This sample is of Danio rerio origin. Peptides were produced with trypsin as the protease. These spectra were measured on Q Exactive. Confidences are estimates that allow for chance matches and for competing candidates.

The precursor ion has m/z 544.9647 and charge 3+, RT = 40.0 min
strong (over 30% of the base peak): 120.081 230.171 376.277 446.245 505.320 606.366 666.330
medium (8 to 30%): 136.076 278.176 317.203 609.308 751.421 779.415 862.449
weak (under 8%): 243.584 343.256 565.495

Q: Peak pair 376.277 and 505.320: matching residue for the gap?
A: With a residue mass of 129.043, glutamate (E) matches the gap of 129.043.

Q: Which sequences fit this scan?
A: [TMT6plex]-SEYGLTFTEK[TMT6plex]
Match confidence: 99%

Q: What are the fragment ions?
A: immonium F 120.081, immonium Y 136.076, cleaved tag 230.171, b1 317.203, y1 376.277, b2 446.245, y2 505.320, y3 606.366, b3 609.308, b4 666.330, a5 751.421, b5 779.415, b6-H2O 862.449

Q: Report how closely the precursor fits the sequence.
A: The computed m/z is 544.9677; the error is therefore -5.5 ppm.

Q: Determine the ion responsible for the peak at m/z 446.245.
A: m/z 446.245: b2, the first 2 residues (SE), charge 1+.